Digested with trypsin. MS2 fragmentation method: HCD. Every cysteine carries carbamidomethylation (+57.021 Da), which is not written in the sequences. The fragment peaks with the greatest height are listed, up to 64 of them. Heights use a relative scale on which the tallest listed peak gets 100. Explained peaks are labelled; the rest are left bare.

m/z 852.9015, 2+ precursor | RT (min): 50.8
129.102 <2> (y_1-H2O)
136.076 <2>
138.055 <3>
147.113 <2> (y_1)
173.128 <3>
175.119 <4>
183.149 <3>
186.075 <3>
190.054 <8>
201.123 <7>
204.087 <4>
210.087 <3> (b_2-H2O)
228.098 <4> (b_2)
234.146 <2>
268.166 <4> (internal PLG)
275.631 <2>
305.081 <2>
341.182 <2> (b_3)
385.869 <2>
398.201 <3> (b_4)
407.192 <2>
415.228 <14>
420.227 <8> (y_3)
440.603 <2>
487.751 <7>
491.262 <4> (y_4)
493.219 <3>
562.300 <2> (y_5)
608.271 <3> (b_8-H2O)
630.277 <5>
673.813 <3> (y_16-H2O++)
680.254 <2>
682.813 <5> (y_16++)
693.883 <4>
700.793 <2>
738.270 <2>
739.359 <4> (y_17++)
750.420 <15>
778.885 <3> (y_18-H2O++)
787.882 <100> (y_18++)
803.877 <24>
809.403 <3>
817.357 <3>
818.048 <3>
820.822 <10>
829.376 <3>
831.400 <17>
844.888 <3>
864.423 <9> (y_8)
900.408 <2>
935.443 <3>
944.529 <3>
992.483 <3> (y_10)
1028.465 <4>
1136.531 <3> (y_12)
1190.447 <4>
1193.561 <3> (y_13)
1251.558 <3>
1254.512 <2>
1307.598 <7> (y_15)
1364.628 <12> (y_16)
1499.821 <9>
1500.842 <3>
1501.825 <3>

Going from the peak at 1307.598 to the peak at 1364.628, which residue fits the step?
The gap amounts to 57.030; the matching residue is glycine (G) at residue mass 57.021.

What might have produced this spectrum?
(carb)-SPLGGGGGSGASSQAACLK (confidence 0.99)

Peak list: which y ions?
y1, y3, y4, y5, y8, y10, y12, y13, y15, y16, y17 and y18.

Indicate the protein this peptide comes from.
Male-specific lethal 1 homolog (MSL1, Q68DK7), residues 205 to 223.